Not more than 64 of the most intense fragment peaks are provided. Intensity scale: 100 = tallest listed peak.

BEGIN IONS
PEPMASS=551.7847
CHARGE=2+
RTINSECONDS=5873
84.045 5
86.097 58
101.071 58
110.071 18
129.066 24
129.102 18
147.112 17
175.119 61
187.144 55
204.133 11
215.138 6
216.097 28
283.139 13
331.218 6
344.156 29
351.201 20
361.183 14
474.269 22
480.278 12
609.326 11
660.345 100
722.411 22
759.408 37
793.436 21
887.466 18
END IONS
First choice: TNQVWIADR
Confidence: 99%
Explained intensity: 63% | Protein match: Transposase (PP_1865, Q877V8) | Position in protein: 176-184 | Observed mass: 1101.555 Da
Peak identities: 84.045 immonium Q-NH3, 86.097 immonium L/I, 101.071 immonium Q, 175.119 y1, 216.097 b2, 344.156 b3, 361.183 y3, 474.269 y4, 660.345 y5, 759.408 y6, 887.466 y7

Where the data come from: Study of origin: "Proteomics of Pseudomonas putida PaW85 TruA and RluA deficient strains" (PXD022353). The specimen is from Pseudomonas putida KT2440. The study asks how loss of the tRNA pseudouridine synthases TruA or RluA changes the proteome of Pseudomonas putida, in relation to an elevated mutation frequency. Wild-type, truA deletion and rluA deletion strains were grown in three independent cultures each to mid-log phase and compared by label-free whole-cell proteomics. The sample: strain: PaW85 (KT2440 isogenic); material: whole cells; genotype: wild type; medium: M9 glucose + casamino acids; time: mid-log phase. For digestion, trypsin was used. The mass spectrometer used for acquisition was LTQ Orbitrap XL.